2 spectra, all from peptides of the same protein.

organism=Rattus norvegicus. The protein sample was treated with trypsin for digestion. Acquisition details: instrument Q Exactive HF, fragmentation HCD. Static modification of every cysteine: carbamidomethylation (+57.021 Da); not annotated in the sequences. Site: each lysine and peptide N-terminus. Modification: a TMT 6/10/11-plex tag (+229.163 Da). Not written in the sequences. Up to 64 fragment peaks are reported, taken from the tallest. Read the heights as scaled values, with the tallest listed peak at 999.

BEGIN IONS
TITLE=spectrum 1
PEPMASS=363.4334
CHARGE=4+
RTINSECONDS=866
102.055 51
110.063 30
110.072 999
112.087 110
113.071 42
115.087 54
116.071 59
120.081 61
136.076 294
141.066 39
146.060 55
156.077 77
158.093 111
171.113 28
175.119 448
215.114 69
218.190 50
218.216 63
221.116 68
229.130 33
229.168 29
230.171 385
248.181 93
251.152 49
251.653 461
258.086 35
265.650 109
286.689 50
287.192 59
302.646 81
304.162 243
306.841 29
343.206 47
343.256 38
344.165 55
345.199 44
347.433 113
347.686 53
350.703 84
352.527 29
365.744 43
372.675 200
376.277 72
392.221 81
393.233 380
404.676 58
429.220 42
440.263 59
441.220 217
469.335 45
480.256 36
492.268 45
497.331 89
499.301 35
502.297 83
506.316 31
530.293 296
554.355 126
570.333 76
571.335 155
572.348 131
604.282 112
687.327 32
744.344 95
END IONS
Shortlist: {"YHLGM(ox)YHER": 0.99}
Ion assignments: 175.119 = y(1) | 304.162 = y(2) | 441.220 = y(3) | 221.116 = y(3) 2+ | 604.282 = y(4) | 302.646 = y(4) 2+ | 404.676 = y(6) 2+ | 393.233 = b(1) | 530.293 = b(2) | 265.650 = b(2) 2+ | 350.703 = b(4) 2+ | 158.093 = y(1)-NH3 | 687.327 = y(5)-CH4SO | 744.344 = y(6)-CH4SO | 372.675 = y(6)-CH4SO 2+ | 502.297 = a(2) | 347.433 = p-CH4SO 4+ | 171.113 = internal LG | 251.152 = internal HL | 102.055 = E immonium | 110.072 = H immonium | 112.087 = R-NH3 immonium | 136.076 = Y immonium | 230.171 = intact tag | 347.686 = p-CH4SO 4+ M+1

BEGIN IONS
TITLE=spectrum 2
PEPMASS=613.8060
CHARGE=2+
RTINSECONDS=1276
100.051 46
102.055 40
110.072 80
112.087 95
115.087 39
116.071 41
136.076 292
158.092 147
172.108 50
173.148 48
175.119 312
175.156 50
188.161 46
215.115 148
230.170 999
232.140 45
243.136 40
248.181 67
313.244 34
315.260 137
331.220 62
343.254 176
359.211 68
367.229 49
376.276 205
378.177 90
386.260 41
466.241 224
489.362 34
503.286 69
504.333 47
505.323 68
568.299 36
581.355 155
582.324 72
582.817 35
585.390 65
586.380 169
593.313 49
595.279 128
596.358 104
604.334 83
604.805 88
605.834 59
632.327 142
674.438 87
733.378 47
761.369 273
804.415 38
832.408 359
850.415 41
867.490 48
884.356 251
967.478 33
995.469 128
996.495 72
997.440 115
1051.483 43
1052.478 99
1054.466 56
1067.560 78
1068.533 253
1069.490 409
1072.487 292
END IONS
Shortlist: {"ICEEAYGR": 0.99}
Ion assignments: 175.119 = y(1) | 232.140 = y(2) | 466.241 = y(4) | 595.279 = y(5) | 884.356 = y(7) | 343.254 = b(1) | 503.286 = b(2) | 632.327 = b(3) | 761.369 = b(4) | 832.408 = b(5) | 995.469 = b(6) | 158.092 = y(1)-NH3 | 215.115 = y(2)-NH3 | 378.177 = y(3)-NH3 | 315.260 = a(1) | 604.334 = a(3) | 733.378 = a(4) | 804.415 = a(5) | 967.478 = a(6) | 604.805 = p-H2O 2+ | 102.055 = E immonium | 112.087 = R-NH3 immonium | 136.076 = Y immonium | 230.170 = intact tag

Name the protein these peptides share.
2-oxoglutarate dehydrogenase-like, mitochondrial (Ogdhl, D3ZQD3).

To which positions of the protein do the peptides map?
YHLGMYHER (336-344), ICEEAYGR (552-559).

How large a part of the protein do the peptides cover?
They cover 2% of the protein, 17 of its 1010 residues.